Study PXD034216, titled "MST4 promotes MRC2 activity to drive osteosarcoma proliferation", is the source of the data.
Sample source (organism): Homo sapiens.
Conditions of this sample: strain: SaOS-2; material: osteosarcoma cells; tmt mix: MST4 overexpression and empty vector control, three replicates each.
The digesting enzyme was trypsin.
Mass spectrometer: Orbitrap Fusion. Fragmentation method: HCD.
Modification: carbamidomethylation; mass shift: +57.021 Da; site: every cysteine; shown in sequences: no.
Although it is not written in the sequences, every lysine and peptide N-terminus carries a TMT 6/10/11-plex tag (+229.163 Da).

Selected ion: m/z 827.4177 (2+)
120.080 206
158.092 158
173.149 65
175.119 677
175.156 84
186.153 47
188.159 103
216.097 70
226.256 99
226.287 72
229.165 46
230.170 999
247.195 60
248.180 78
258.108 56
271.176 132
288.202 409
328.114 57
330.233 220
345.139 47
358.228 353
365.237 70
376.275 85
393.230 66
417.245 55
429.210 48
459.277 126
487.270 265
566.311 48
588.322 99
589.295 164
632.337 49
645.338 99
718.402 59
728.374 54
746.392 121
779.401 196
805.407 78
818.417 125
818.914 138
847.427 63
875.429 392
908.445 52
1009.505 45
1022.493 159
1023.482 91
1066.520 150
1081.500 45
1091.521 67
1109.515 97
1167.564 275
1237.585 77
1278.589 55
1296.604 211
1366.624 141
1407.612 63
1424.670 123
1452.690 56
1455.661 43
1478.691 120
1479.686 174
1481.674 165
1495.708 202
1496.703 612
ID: QETGTEFSQELR
Est. probability: 99%
Modifications: only the fixed ones
Chemical formula: C67[13C]4H113N18[15N]O26
Monoisotopic mass: 1652.8209 Da
Mass error: -0.0 ppm
Share of listed intensity explained: 67%
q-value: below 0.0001
Protein match: IQ calmodulin-binding motif-containing protein 1 (IQCB1, Q15051)
Organism: Homo sapiens
Peak assignments: immonium F = 120.080, y1-NH3+ = 158.092, y1+ = 175.119, internal SQ = 216.097, intact tag = 230.170, internal QE = 258.108, y2-NH3+ = 271.176, y2+ = 288.202, a1+ = 330.233, internal SQE = 345.139, b1+ = 358.228, y3+ = 417.245, a2+ = 459.277, b2+ = 487.270, b3+ = 588.322, y5+ = 632.337, b4+ = 645.338, b5-H2O+ = 728.374, b5+ = 746.392, y6+ = 779.401, prec-H2O++ = 818.417, prec-NH3++ = 818.914, b6+ = 875.429, y7+ = 908.445, y8+ = 1009.505, b7+ = 1022.493, y9+ = 1066.520, b8-H2O+ = 1091.521, b8+ = 1109.515, y10+ = 1167.564, b9+ = 1237.585, y11-H2O+ = 1278.589, y11+ = 1296.604, b10+ = 1366.624